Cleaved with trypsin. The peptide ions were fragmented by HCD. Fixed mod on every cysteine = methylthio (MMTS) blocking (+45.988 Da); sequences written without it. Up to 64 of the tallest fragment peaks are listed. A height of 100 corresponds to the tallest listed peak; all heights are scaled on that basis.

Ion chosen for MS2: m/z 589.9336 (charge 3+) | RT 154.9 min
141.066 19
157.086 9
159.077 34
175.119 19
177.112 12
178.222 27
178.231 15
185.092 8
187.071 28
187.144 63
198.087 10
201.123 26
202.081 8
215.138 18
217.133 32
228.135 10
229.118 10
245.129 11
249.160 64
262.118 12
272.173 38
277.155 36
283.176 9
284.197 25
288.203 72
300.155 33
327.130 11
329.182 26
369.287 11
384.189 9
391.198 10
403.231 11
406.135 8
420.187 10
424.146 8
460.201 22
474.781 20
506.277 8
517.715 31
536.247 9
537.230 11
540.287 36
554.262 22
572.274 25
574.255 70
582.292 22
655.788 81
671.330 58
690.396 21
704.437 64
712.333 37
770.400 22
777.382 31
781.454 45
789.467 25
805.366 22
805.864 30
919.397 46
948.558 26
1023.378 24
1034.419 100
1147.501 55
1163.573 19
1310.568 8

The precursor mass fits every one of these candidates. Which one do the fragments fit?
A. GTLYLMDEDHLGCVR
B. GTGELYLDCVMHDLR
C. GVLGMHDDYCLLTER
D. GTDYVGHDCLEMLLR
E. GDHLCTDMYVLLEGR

Option B. Matched b and y ions per candidate: 3 for A, 17 for B, 3 for C, 4 for D and 1 for E.

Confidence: very high, 99%
Fragment assignments: b(2)-H2O (141.066) | b(2) (159.077) | y(1) (175.119) | GE internal (187.071) | b(3)-H2O (198.087) | LD-CO internal (201.123) | LD internal (229.118) | LY-CO internal (249.160) | LY internal (277.155) | y(2) (288.203) | GEL internal (300.155) | b(4)-H2O (327.130) | y(3) (403.231) | y(7)^2+ (460.201) | y(8)^2+ (517.715) | y(4) (540.287) | y(9)^2+ (574.255) | y(10)^2+ (655.788) | y(5) (671.330) | y(11)^2+ (712.333) | y(6) (770.400) | y(13)^2+ (805.366) | y(13)^2+ 13C (805.864) | y(7) (919.397) | y(8) (1034.419) | y(9) (1147.501) | y(10) (1310.568)